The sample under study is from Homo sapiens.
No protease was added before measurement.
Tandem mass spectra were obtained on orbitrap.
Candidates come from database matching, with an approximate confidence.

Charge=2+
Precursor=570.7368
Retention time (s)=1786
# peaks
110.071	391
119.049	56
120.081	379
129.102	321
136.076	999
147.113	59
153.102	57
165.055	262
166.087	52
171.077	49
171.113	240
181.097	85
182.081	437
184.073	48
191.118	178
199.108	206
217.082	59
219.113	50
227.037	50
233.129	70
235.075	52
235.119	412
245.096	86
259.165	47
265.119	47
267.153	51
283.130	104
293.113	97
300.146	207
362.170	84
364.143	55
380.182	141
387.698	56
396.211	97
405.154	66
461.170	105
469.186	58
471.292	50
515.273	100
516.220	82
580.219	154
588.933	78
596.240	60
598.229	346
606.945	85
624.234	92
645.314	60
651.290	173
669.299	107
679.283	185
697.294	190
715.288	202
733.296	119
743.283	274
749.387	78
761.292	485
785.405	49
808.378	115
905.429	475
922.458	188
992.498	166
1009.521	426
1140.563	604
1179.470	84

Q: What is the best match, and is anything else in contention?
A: {"HPM[+15.9949]SEYPTY": 0.99}

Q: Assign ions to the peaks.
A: imm H (110.071), imm Y (136.076), y1 (182.081), b2 (235.119), y2-H2O (265.119), y2 (283.130), y3-H2O (362.170), b3-H2O (364.143), y3 (380.182), PM[+15.9949]SE internal (461.170), b4 (469.186), b5-H2O (580.219), b5 (598.229), PM[+15.9949]SEY internal (624.234), b6-CH4SO (697.294), a6 (733.296), b6-H2O (743.283), b6 (761.292)

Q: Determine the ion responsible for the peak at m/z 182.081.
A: m/z 182.081, ion y1, the last residue (Y), charge 1+.